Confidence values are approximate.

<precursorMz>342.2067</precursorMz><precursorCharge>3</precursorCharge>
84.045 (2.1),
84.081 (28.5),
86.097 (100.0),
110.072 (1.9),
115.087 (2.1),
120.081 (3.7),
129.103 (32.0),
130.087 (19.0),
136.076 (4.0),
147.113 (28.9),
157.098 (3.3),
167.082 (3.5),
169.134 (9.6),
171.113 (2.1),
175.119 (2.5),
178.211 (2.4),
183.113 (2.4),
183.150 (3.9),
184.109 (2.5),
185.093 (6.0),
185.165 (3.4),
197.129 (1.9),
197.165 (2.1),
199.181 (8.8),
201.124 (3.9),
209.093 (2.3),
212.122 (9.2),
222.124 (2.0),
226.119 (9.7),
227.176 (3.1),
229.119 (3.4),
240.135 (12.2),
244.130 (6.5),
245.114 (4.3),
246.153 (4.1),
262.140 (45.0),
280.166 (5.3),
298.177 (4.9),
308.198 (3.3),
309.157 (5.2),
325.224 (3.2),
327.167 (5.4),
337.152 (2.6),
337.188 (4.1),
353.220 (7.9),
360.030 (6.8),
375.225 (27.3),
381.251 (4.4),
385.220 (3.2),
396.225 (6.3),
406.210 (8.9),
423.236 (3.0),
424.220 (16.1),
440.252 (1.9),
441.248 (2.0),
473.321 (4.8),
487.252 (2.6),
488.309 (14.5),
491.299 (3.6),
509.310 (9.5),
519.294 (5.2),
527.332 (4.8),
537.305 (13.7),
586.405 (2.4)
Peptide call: YIFLLIN(+0.98)K
Confidence: very high
PTMs: deamidation on N7
Precursor error: -2.1 ppm
Intensity explained: 69%
Residues whose order the peaks leave open: Y1-F3
Fragment matches:
86.097 imm(L/I)
262.140 y2+
129.103 y1-H2O+
147.113 y1+
84.081 imm(K-NH3)
375.225 y3+
130.087 y1-NH3+
424.220 b3+
488.309 y4+
537.305 b4+
509.310 a4+
406.210 b3-H2O+
199.181 int(LL-CO)
244.130 y2-H2O+
396.225 a3+
519.294 b4-H2O+
245.114 y2-NH3+
136.076 imm(Y)
201.124 int(IN(+0.98)-CO)
120.081 imm(F)
229.119 int(IN(+0.98))
227.176 int(LL)

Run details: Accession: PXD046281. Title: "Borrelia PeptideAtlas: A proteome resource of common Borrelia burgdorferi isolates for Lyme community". Taxon: Borreliella burgdorferi. Sample details: run type: fraction series; strain: B31-5A4; extract: total proteome, high pH reversed-phase fractionation; fraction: fraction 13.